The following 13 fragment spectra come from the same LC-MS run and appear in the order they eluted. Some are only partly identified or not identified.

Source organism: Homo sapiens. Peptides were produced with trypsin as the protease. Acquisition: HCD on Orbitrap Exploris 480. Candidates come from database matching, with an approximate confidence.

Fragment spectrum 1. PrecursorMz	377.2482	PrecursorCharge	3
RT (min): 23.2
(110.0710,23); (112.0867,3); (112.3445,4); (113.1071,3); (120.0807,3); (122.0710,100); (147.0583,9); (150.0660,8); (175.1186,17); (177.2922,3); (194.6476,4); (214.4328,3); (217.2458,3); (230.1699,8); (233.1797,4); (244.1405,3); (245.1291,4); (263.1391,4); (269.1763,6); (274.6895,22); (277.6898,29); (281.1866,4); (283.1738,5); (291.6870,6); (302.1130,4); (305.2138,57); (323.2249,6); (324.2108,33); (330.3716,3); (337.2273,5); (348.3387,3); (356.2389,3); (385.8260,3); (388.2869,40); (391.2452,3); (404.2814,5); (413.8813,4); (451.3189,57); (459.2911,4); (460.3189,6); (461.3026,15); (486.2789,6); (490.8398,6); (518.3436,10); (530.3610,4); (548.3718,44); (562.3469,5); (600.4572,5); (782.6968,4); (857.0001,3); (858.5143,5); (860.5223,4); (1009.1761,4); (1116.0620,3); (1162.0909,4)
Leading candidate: no confident match

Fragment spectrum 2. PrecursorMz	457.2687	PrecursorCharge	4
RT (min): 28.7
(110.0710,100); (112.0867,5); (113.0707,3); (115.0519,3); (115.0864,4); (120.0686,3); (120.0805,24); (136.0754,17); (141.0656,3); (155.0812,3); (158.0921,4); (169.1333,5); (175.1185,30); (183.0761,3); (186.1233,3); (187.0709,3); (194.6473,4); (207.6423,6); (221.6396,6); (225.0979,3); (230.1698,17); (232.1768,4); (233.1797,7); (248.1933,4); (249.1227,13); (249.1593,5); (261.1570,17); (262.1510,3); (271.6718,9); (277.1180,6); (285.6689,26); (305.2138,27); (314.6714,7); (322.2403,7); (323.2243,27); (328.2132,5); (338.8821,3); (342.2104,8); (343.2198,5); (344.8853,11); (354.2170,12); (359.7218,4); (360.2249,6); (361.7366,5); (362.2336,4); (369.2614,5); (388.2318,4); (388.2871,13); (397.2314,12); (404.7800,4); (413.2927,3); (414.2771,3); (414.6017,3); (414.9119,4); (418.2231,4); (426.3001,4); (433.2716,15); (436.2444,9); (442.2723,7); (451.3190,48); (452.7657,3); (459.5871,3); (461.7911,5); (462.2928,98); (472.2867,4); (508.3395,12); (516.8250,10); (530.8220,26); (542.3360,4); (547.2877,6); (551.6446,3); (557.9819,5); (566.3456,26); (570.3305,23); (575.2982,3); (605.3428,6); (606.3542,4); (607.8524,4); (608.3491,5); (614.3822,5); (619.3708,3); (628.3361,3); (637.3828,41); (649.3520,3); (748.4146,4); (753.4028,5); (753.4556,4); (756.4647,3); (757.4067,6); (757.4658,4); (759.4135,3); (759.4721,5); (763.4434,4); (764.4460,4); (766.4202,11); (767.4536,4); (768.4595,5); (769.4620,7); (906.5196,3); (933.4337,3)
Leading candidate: [TMTpro]-K[TMTpro]ADHEADK[TMTpro]
Match probability: 95%
Other possibilities: none
Chemical formula: C61[13C]21H135N15[15N]6O24; Precursor mass error: -3.2 ppm; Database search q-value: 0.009; Protein match: Rho-associated protein kinase 2 (ROCK2, O75116); Location: 518-525
What each peak is: {"y(1) +K[TMTpro]": 451.3190, "y(2) +D": 566.3456, "y(3) +A": 637.3828, "y(4) +E": 766.4202, "b(1)^2+ +[TMTpro]-K[TMTpro]": 369.2614, "b(2)^2+ +A": 404.7800, "b(3)^2+ +D": 462.2928, "b(4)^2+ +H": 530.8220, "b(4)^3+": 354.2170, "b(5)^3+ +E": 397.2314, "y(3)-H2O": 619.3708, "y(4)-H2O": 748.4146, "precursor-H2O^4+": 452.7657, "imm(H)": 110.0710, "intact tag": 305.2138}

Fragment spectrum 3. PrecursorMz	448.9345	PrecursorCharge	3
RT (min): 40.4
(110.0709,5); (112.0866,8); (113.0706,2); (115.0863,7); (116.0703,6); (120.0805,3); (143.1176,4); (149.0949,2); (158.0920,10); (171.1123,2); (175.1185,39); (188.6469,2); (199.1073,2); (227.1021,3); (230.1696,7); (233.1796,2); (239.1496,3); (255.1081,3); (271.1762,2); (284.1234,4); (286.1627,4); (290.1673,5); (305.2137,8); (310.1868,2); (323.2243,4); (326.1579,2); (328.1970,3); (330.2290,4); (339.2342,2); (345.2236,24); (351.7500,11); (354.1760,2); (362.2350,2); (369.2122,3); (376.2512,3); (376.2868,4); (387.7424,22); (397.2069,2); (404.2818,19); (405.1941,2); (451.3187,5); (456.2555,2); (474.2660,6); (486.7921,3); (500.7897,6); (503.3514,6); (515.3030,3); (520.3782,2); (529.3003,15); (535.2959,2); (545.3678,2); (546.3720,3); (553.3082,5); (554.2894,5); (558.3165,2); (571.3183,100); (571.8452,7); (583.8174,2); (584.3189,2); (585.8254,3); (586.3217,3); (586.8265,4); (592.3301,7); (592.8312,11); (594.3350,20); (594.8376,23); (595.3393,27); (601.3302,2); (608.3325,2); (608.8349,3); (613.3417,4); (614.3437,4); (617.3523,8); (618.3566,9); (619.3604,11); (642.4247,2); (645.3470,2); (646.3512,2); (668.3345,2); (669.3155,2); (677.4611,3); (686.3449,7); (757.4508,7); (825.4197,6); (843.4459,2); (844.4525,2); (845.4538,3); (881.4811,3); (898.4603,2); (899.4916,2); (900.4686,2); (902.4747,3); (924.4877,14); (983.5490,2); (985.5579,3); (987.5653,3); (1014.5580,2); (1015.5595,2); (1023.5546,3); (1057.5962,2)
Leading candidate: [TMTpro]-LRAEPEGLR
Match probability: 35%
Other possibilities: none of these, 65%
What each peak is: {"y(1) +R": 175.1185, "y(3) +GL": 345.2236, "y(4) +E": 474.2660, "y(5) +P": 571.3183, "y(5)^2+": 286.1627, "b(3)^2+ +[TMTpro]-LRA": 323.2243, "b(4)^2+ +E": 387.7424, "b(6)^2+ +PE": 500.7897, "b(7) +G": 1057.5962, "b(7)^2+": 529.3003, "y(1)-NH3": 158.0920, "y(2)-NH3": 271.1762, "y(3)-NH3": 328.1970, "y(4)-H2O": 456.2555, "y(5)-H2O": 553.3082, "y(5)-NH3": 554.2894, "b(4)-NH3": 757.4508, "b(6)-NH3": 983.5490, "int GL-CO": 143.1176, "int GL": 171.1123, "int EP-CO": 199.1073, "int EP": 227.1021, "int PEG": 284.1234, "int PEGL": 397.2069, "imm(R-NH3)": 112.0866, "intact tag": 305.2137}

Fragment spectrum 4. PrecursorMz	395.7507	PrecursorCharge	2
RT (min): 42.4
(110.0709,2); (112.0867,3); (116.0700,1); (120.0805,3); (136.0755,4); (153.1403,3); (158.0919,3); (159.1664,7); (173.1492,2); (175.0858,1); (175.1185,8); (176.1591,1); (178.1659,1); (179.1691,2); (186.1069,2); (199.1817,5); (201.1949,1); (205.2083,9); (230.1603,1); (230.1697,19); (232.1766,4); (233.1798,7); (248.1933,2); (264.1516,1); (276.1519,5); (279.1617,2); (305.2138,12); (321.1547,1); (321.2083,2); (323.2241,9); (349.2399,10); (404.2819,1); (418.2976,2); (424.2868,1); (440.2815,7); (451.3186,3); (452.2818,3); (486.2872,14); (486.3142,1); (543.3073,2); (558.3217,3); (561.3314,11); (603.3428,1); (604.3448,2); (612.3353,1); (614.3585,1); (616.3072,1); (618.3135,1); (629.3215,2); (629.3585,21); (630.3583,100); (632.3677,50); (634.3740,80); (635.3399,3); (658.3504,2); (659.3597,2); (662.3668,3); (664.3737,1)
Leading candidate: unassigned

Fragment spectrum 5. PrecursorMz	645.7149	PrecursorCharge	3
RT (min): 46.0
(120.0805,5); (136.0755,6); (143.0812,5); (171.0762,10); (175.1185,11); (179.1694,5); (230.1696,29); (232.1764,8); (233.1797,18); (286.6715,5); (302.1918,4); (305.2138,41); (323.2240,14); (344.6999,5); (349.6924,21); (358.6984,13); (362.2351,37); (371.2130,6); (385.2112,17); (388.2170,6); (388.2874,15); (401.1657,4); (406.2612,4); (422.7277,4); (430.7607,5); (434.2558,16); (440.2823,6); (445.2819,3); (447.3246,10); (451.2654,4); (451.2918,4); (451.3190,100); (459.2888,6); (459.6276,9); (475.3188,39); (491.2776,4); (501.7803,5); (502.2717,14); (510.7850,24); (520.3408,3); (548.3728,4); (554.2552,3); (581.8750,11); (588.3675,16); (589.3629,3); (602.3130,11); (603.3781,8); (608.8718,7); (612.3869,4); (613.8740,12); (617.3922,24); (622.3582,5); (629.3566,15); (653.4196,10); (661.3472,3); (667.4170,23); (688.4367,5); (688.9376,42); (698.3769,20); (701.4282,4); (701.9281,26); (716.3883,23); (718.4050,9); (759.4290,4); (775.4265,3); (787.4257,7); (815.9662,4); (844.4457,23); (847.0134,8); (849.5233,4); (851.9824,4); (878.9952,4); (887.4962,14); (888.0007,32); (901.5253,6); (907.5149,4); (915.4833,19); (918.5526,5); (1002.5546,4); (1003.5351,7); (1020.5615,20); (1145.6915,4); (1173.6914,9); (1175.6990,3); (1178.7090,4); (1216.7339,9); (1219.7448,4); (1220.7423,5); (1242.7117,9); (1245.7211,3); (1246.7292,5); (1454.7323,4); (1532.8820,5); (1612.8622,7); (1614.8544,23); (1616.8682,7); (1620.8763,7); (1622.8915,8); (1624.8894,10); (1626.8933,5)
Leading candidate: none found

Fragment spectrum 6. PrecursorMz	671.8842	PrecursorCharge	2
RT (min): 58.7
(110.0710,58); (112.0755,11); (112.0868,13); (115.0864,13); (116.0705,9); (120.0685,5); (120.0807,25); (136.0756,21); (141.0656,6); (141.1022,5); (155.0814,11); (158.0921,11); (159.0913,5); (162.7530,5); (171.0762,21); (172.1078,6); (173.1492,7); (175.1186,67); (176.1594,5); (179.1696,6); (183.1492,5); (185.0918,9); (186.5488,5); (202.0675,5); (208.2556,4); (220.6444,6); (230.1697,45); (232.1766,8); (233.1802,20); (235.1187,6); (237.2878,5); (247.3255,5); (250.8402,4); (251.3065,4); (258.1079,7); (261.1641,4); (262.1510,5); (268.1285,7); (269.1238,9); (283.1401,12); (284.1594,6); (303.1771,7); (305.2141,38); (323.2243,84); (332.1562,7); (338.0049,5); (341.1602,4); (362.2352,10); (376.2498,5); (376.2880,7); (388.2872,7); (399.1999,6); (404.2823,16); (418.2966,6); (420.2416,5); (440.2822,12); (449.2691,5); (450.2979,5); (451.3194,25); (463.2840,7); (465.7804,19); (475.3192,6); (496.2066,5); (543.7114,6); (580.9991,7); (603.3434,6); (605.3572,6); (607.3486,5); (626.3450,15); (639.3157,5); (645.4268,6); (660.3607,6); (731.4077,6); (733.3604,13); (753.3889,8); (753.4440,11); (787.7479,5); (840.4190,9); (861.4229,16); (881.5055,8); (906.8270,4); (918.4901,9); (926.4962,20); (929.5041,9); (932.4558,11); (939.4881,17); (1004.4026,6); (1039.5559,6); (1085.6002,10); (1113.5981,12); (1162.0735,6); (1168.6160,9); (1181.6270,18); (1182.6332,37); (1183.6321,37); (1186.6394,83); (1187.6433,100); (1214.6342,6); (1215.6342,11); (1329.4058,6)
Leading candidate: [TMTpro]-VVSYQLSSR
Match probability: 90%
Other possibilities: none
Chemical formula: C53[13C]7H100N14[15N]2O18; Precursor mass error: -2.9 ppm; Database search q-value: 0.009; Protein match: C-C motif chemokine 24 (CCL24, O00175); Location: 47-55
What each peak is: {"y(1) +R": 175.1186, "y(2) +S": 262.1510, "y(6)": 753.3889, "y(7) +S": 840.4190, "y(8) +V": 939.4881, "b(1) +[TMTpro]-V": 404.2823, "b(4) +VSY": 753.4440, "b(5) +Q": 881.5055, "y(1)-NH3": 158.0921, "y(3)-NH3": 332.1562, "a(1)": 376.2880, "imm(R-NH3)": 112.0868, "imm(Y)": 136.0756, "intact tag": 305.2141}

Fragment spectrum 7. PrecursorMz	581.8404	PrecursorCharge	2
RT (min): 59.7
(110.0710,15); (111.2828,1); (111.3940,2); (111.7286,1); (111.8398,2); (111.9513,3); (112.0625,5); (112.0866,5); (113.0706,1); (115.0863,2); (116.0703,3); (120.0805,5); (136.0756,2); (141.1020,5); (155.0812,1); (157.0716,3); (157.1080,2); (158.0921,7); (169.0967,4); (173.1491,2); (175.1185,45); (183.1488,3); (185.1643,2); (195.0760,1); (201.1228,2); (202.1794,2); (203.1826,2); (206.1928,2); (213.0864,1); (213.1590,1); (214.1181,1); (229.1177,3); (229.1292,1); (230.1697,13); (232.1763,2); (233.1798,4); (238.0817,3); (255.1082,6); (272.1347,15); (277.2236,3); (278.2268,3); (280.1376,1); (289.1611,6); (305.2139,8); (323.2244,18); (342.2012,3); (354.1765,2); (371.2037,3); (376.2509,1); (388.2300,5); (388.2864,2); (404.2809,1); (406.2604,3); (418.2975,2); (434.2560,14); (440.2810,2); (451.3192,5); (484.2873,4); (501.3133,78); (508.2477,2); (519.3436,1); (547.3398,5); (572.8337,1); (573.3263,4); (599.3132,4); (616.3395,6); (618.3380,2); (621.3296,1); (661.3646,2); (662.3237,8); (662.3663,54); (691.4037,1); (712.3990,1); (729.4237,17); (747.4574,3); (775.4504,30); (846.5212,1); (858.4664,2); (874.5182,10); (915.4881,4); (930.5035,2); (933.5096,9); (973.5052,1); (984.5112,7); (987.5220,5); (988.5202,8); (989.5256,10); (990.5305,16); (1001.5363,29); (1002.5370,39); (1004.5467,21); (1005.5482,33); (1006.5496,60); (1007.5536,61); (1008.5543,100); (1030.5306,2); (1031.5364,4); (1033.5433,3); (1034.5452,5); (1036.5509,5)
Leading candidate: [TMTpro]-EIDLVNR
Match probability: 90%
Other possibilities: none
Chemical formula: C44[13C]7H88N12[15N]2O16; Precursor mass error: -1.4 ppm; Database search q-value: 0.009
What each peak is: {"y(1) +R": 175.1185, "y(2) +N": 289.1611, "y(3) +V": 388.2300, "y(4) +L": 501.3133, "y(5) +D": 616.3395, "y(6) +I": 729.4237, "b(1) +[TMTpro]-E": 434.2560, "b(2) +I": 547.3398, "b(3) +D": 662.3663, "b(4) +L": 775.4504, "b(5) +V": 874.5182, "y(1)-H2O": 157.1080, "y(1)-NH3": 158.0921, "y(2)-NH3": 272.1347, "y(3)-NH3": 371.2037, "y(4)-NH3": 484.2873, "y(5)-NH3": 599.3132, "y(6)-NH3": 712.3990, "a(1)": 406.2604, "a(2)": 519.3436, "a(4)": 747.4574, "a(5)": 846.5212, "precursor-H2O^2+": 572.8337, "precursor-NH3^2+": 573.3263, "int IDL": 342.2012, "imm(R-NH3)": 112.0866, "intact tag": 305.2139}

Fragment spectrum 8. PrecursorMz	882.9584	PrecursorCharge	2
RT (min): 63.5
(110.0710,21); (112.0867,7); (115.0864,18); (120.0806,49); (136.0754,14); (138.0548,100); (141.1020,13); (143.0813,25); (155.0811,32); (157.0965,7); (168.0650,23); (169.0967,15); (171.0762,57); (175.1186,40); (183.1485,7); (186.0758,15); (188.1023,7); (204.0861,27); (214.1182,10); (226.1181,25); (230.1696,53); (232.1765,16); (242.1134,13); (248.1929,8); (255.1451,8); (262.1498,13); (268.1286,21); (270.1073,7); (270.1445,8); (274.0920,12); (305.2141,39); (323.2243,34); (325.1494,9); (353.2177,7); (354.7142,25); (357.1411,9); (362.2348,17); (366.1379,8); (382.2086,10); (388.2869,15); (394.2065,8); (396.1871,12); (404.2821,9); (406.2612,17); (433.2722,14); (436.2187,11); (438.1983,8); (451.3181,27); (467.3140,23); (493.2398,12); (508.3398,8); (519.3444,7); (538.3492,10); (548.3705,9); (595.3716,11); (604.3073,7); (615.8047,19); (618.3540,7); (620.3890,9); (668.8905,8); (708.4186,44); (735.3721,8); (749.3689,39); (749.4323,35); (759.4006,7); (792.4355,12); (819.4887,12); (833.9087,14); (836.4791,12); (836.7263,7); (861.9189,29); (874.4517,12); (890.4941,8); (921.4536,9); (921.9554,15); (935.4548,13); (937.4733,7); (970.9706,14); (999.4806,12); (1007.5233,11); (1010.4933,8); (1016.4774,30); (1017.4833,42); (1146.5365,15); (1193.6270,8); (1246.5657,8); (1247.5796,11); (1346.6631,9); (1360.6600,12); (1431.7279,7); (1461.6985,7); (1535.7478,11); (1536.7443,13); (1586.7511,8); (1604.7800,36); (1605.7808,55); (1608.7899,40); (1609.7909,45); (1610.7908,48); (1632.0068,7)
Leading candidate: [TMTpro]-TLTEPC[Carbamidomethyl]PLASESR
Match probability: 75%
Other possibilities: none of these, 25%
What each peak is: {"y(1) +R": 175.1186, "y(2) +S": 262.1498, "y(7)": 759.4006, "y(9) +PC[Carbamidomethyl]": 1016.4774, "y(11) +TE": 1246.5657, "b(1) +[TMTpro]-T": 406.2612, "b(2) +L": 519.3444, "b(3) +T": 620.3890, "b(4) +E": 749.4323, "precursor-NH3^2+": 874.4517, "imm(R-NH3)": 112.0867, "intact tag": 305.2141, "y(11) isotope": 1247.5796}

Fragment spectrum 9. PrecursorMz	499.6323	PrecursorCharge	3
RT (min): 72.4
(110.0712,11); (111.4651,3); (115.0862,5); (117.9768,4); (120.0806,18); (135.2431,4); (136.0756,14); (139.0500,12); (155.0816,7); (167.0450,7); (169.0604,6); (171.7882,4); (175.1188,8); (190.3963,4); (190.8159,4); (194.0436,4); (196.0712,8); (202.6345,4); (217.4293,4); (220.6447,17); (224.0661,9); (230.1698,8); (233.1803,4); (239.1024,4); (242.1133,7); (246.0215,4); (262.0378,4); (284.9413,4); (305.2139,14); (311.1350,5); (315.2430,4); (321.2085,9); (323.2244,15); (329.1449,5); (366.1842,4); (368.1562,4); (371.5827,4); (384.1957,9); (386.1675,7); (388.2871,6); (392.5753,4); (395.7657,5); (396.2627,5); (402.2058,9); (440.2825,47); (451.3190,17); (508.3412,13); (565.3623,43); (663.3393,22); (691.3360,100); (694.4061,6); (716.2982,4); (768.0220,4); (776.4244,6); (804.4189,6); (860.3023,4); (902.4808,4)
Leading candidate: unassigned

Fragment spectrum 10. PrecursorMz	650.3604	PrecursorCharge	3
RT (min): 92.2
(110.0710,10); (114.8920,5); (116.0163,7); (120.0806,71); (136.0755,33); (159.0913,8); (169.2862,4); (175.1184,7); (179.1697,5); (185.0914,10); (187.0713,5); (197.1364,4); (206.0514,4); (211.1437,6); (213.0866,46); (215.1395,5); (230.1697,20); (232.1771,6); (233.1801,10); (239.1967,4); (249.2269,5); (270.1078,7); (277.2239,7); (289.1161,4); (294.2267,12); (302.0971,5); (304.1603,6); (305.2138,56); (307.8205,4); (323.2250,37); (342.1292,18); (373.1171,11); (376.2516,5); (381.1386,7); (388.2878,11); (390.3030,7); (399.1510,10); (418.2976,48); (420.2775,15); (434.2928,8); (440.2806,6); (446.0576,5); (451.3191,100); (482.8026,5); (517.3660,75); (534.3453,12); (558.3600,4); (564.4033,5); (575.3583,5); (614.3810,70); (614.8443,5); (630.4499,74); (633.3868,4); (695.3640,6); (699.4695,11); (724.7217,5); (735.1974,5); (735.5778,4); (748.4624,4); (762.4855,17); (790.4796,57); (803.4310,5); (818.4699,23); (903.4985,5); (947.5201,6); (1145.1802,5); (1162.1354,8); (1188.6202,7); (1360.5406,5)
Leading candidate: [TMTpro]-LVIC[Carbamidomethyl]PDEGFYK[TMTpro]
Match probability: 98%
Other possibilities: none
Chemical formula: C78[13C]14H143N15[15N]4O24S; Precursor mass error: -1.6 ppm; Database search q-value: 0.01; Protein match: NEDD8-conjugating enzyme Ubc12 (UBE2M, P61081); Location: 62-72
What each peak is: {"y(1) +K[TMTpro]": 451.3191, "y(2) +Y": 614.3810, "y(4) +GF": 818.4699, "y(5) +E": 947.5201, "b(1) +[TMTpro]-L": 418.2976, "b(2) +V": 517.3660, "b(3) +I": 630.4499, "b(4) +C[Carbamidomethyl]": 790.4796, "b(8)": 1188.6202, "y(1)-NH3": 434.2928, "a(1)": 390.3030, "a(4)": 762.4855, "int PD-CO": 185.0914, "int EG": 187.0713, "int PD": 213.0866, "int DEG": 302.0971, "int PDE": 342.1292, "int C[Carbamidomethyl]PD": 373.1171, "int PDEG": 399.1510, "imm(F)": 120.0806, "imm(Y)": 136.0755, "intact tag": 305.2138}

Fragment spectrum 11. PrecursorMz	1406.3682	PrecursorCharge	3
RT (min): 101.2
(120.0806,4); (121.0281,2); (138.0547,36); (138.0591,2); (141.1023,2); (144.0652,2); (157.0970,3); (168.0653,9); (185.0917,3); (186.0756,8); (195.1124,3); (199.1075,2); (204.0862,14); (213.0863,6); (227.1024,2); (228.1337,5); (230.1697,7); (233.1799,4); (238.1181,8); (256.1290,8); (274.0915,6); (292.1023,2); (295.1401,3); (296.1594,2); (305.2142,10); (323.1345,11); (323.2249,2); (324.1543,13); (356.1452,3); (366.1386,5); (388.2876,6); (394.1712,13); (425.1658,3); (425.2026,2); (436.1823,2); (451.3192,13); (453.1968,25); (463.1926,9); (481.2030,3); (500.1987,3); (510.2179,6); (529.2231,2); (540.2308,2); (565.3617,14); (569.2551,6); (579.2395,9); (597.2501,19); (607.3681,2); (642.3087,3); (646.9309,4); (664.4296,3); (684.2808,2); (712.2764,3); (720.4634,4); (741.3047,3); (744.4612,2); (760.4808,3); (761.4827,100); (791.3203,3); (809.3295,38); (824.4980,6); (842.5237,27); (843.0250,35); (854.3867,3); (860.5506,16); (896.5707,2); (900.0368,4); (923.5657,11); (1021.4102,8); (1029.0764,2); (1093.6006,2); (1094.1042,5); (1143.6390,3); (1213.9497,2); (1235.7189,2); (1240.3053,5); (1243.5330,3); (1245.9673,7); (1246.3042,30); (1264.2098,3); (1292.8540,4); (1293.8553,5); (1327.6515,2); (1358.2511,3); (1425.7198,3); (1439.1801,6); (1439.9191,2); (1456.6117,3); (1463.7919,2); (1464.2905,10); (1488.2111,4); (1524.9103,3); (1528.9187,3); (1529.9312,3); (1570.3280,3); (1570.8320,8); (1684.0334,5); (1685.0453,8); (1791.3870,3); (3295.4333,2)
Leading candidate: none found

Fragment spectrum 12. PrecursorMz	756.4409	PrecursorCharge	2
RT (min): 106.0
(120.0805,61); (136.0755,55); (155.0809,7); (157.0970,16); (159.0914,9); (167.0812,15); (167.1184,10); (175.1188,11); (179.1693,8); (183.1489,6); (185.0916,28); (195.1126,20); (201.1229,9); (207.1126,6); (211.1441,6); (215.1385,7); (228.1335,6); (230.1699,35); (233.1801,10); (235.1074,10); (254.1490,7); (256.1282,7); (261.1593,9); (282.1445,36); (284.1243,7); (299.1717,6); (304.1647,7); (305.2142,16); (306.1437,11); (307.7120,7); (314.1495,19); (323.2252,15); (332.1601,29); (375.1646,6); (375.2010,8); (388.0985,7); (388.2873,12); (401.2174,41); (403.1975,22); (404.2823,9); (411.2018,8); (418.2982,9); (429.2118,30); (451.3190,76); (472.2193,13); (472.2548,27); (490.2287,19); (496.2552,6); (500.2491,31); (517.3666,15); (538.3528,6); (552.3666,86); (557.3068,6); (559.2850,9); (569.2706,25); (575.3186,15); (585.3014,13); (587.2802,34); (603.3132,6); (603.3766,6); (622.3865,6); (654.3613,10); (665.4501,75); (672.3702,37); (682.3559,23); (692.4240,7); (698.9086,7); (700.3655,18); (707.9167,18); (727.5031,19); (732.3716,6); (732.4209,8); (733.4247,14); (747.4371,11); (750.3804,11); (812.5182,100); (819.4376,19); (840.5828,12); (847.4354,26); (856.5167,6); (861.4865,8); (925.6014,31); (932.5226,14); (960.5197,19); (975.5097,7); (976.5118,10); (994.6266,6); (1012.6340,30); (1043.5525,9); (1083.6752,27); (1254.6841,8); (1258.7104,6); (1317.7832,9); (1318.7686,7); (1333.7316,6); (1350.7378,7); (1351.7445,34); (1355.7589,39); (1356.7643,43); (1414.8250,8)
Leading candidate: no reliable match

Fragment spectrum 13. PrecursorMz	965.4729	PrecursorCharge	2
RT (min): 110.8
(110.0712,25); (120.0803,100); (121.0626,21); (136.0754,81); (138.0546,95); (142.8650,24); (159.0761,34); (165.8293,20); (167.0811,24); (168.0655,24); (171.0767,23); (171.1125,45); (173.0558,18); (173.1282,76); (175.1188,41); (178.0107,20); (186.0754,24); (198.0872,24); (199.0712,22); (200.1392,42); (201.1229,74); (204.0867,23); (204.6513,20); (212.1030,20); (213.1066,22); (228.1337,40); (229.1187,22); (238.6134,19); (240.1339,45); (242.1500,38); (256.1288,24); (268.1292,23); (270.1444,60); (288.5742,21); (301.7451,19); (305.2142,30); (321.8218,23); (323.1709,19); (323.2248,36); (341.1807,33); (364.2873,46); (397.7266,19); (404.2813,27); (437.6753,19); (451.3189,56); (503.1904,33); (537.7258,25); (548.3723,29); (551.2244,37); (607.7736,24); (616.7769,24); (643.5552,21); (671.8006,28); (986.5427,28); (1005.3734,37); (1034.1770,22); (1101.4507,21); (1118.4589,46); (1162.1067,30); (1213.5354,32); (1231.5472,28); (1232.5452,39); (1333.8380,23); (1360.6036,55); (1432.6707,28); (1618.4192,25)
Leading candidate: no confident match